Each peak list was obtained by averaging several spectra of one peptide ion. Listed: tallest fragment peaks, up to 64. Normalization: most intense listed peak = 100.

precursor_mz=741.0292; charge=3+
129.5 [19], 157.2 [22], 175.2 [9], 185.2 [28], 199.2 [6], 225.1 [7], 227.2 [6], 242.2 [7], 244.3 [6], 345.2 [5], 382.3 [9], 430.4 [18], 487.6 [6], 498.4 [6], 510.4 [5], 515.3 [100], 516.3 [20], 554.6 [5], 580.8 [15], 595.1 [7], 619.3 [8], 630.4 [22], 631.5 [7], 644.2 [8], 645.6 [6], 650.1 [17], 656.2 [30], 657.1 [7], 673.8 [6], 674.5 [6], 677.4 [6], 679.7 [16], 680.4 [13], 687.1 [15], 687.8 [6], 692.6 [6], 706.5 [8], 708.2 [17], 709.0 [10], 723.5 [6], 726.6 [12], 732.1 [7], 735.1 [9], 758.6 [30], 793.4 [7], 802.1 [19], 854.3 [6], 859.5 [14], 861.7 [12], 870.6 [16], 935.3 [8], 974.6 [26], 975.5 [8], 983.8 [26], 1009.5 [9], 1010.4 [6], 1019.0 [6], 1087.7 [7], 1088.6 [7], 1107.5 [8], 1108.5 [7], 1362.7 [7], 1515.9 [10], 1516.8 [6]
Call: ALAPEHSPETTLDTKDPNER (99%)
Matched intensity: 67%
Backbone bonds with an ion: 14 of 19
Interpreted peaks: y4+ 515.3, y17+++ 656.2, y13++ or y6+ 758.6, b2+ 185.2, y17++ 983.8, y8+ 974.6, y5+ 630.4, y1-H2O+ or a2+ 157.2, y4+ iso1 516.3, y14++ 802.1, y7++ 430.4, y18+++ 679.7, y15++ 870.6, y15+++ 580.8, y7+ 859.5, y15-H2O++ 861.7, y13+ 1515.9, y1+ 175.2, precursor-H2O+++ 735.1, y16++ 935.3, b6+ 619.3, y8+ iso1 975.5, b7+ 706.5, y5+ iso1 631.5, b13+ 1362.7, y9+ 1087.7, y10++ 595.1, y18++ 1019.0, y13+ iso1 1516.8, y4-NH3+ 498.4, y11++ 645.6, b14-H2O++ 723.5, b16++ 854.3

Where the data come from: organism=Zea mays. The peptide ions were fragmented by HCD. Low-resolution MS/MS; allow 0.5 m/z on fragment masses.